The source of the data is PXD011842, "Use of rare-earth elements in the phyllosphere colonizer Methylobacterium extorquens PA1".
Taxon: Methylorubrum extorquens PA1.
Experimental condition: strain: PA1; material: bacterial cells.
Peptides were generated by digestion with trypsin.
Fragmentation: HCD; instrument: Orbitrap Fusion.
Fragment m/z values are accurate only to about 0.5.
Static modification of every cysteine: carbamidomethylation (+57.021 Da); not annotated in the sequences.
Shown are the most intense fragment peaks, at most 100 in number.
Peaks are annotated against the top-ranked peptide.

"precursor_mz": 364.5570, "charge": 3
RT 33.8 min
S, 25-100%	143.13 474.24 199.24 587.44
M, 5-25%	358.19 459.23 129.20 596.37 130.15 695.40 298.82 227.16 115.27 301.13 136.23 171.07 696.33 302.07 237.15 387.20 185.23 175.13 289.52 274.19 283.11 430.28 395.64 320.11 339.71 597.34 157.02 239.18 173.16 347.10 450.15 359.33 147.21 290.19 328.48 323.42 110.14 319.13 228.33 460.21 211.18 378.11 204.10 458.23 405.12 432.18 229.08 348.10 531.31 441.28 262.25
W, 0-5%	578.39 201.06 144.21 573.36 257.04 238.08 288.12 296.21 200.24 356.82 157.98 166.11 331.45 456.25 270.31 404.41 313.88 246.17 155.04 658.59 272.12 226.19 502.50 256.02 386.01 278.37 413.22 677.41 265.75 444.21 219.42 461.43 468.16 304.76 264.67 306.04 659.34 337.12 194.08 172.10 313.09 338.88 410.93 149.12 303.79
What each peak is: {"y_2 +GK": 204.10, "y_3 +P": 301.13, "y_4 +G": 358.19, "y_5 +T": 459.23, "y_6 +H": 596.37, "y_6^2": 298.82, "y_7 +V": 695.40, "b_2 +GL": 171.07, "y_3-H2O": 283.11, "b_8-H2O^2": 387.20, "a_2": 143.13, "immonium H": 110.14, "y_4 M+1": 359.33, "y_5 M+1": 460.21, "y_6 M+1": 597.34}
Call: GLLIVHTGPGK
Assignment confidence: high
PTMs: none; Elemental formula: C50H86N14O13; Error: -0.6 ppm; Share of listed intensity explained: 32%; Neutral mass: 1090.649 Da